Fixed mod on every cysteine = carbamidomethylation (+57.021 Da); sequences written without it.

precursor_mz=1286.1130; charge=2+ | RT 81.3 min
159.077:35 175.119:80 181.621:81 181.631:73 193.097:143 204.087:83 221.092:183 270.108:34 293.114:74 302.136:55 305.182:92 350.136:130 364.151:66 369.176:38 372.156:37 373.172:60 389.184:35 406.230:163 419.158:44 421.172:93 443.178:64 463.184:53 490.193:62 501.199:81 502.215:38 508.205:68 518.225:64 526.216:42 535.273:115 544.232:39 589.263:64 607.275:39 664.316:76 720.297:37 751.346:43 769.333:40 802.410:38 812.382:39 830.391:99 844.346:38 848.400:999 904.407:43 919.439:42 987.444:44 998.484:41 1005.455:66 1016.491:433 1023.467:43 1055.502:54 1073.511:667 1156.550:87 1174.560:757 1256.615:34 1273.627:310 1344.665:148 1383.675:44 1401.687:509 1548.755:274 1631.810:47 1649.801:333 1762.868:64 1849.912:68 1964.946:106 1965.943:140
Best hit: GYEASVDSLTFGAVTGPAPSEETGTK
Reliability: 0.99
Lower-ranked matches: -
Modifications: none; Calculated monoisotopic mass: 2570.2024 Da; Precursor error: +3.5 ppm; Share of listed intensity explained: 85%; Bonds covered: 21 of 25; Organism: Cricetulus griseus
Labelled peaks:
159.077 35 int. AS
175.119 80 unknown
181.621 81 unknown
181.631 73 unknown
193.097 143 a2
204.087 83 unknown
221.092 183 b2
270.108 34 unknown
293.114 74 int. YE
302.136 55 int. SVD
305.182 92 y3
350.136 130 b3
364.151 66 int. YEA
369.176 38 unknown
372.156 37 unknown
373.172 60 int. ASVD
389.184 35 unknown
406.230 163 y4
419.158 44 unknown
421.172 93 b4
443.178 64 int. PSEE
463.184 53 unknown
490.193 62 b5-H2O
501.199 81 unknown
502.215 38 unknown
508.205 68 b5
518.225 64 unknown
526.216 42 unknown
535.273 115 y5
544.232 39 unknown
589.263 64 b6-H2O
607.275 39 b6
664.316 76 y6
720.297 37 unknown
751.346 43 y7
769.333 40 unknown
802.410 38 unknown
812.382 39 unknown
830.391 99 y8-H2O
844.346 38 unknown
848.400 999 y8
904.407 43 b9-H2O
919.439 42 y9
987.444 44 unknown
998.484 41 y10-H2O
1005.455 66 b10-H2O
1016.491 433 y10
1023.467 43 b10
1055.502 54 y11-H2O
1073.511 667 y11
1156.550 87 y12-H2O
1174.560 757 y12
1256.615 34 unknown
1273.627 310 y13
1344.665 148 y14
1383.675 44 y15-H2O
1401.687 509 y15
1548.755 274 y16
1631.810 47 unknown
1649.801 333 y17
1762.868 64 unknown
1849.912 68 y19
1964.946 106 y20
1965.943 140 y20 13C

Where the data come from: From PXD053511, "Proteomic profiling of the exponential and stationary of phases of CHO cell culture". Species: Cricetulus griseus. Sample conditions: strain: CHO-K1GS (non-antibody producing); material: cell pellet; medium: CD FortiCHO with 4 mM L-glutamine; treatment: cycloheximide before harvest; dose: 100 µg/ml for 5 min; time: 96 h (exponential phase). The digestion used trypsin. Note that the data were acquired on Orbitrap Eclipse with HCD fragmentation.